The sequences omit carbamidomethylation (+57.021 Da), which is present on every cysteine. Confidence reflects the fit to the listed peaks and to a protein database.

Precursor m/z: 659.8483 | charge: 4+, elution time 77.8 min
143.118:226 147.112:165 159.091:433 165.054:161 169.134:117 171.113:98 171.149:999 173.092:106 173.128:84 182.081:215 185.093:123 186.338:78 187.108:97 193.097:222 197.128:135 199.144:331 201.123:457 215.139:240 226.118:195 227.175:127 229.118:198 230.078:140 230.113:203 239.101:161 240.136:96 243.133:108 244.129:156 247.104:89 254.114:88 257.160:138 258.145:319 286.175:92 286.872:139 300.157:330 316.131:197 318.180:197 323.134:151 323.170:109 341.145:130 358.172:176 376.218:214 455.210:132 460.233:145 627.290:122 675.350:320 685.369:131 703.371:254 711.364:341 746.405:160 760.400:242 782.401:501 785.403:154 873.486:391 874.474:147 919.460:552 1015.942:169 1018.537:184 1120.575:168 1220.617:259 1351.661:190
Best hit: VVNDKFGIIEGLMTTVHAYTATQK
Confidence in the match: 99%
Mass error: -1.5 ppm | Share of listed intensity explained: 64% | Cleavages seen: 12 of 23 | Source protein: Glyceraldehyde-3-phosphate dehydrogenase (MMYC01_202119, G0Z838) | Residues: 162-185 | Precursor neutral mass: 2635.364 Da
Peak labels: a(2) 171.15, y(8) 919.46, y(7) 782.40, internal-TV 201.12, b(8) 873.49, y(6) 711.36, b(2) 199.14, internal-IEG 300.16, y(2)-NH3 258.15, y(11) 1220.62, b(6) 703.37, b(7) 760.40, internal-IE-CO 215.14, internal-GI-CO 143.12, y(3) 376.22, internal-TQ 230.11, internal-FGI 318.18, y(12) 1351.66, y(9) 1018.54, internal-NDK 358.17, y(1) 147.11, internal-DK 244.13, y(8)++ 460.23, internal-ND 230.08, y(2)-H2O 257.16, b(6)-H2O 685.37, internal-II 227.18, internal-IE 243.13, internal-TA 173.09, internal-GI 171.11, internal-TV-CO 173.13

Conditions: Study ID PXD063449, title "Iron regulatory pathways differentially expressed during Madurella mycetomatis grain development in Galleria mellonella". Taxon: Madurella mycetomatis. Recorded for this sample: strain: MM55; material: mycelia; treatment: iron limitation; time: 7 days; medium: iron-deplete yeast nitrogen base with glucose and glutamine, pH 6.5; extract: SDS lysate, FASP tryptic digest. The sample was digested using trypsin. Instrument and fragmentation method: Q Exactive, HCD.